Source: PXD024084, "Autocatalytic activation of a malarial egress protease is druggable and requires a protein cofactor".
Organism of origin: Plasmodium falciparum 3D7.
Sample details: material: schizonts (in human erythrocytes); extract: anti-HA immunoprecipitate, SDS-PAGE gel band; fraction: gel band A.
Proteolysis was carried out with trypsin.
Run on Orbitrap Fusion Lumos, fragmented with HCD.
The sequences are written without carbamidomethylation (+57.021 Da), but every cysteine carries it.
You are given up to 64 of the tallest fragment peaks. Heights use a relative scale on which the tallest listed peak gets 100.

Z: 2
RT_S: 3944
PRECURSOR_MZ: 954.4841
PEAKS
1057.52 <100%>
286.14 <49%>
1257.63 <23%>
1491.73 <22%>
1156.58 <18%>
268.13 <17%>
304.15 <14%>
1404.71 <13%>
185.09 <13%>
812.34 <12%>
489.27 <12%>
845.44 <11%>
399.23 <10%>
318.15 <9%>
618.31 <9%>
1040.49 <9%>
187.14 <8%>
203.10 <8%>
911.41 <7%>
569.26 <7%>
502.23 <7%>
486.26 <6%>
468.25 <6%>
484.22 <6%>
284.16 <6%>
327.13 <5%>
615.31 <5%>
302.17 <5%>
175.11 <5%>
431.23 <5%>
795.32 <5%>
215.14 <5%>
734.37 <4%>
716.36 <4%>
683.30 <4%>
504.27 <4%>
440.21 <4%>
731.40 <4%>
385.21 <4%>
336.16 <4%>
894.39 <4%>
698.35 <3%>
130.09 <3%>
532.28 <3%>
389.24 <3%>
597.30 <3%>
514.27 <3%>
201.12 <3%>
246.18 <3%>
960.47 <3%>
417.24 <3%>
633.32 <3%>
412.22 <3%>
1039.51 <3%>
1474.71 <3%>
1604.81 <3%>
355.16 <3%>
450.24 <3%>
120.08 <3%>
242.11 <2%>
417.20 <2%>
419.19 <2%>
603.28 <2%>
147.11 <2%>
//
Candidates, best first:
#1 TTTISFTVPDNLENEVK	very high
PTMs: none
Formula: C83H134N20O31
Monoisotopic mass: 1906.9524 Da
Mass error: +0.7 ppm
Cleavages seen: 14 of 16
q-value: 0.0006
Protein match: Serine-repeat antigen protein 6 (SERA6, Q9TY96)
Position in protein: 75-91
Measured neutral mass: 1906.954 Da
Order not shown by the fragments: N14-E15
What each peak is: [(147.11, "y1"), (246.18, "y2"), (489.27, "y4"), (618.31, "y5"), (731.40, "y6"), (845.44, "y7"), (960.47, "y8"), (1057.52, "y9"), (1156.58, "y10"), (1257.63, "y11"), (1404.71, "y12"), (1491.73, "y13"), (1604.81, "y14"), (203.10, "b2"), (304.15, "b3"), (504.27, "b5"), (130.09, "y1-NH3"), (1039.51, "y9-H2O"), (1040.49, "y9-NH3"), (1474.71, "y13-NH3"), (185.09, "b2-H2O"), (286.14, "b3-H2O"), (399.23, "b4-H2O"), (486.26, "b5-H2O"), (633.32, "b6-H2O"), (734.37, "b7-H2O"), (175.11, "a2"), (187.14, "internal-TI-CO"), (201.12, "internal-IS"), (215.14, "internal-TI"), (284.16, "internal-TIS-H2O"), (302.17, "internal-TIS"), (318.15, "internal-SFT-H2O"), (327.13, "internal-PDN"), (336.16, "internal-SFT"), (440.21, "internal-PDNL"), (569.26, "internal-PDNLE"), (683.30, "internal-PDNLEN"), (120.08, "imm(F)")]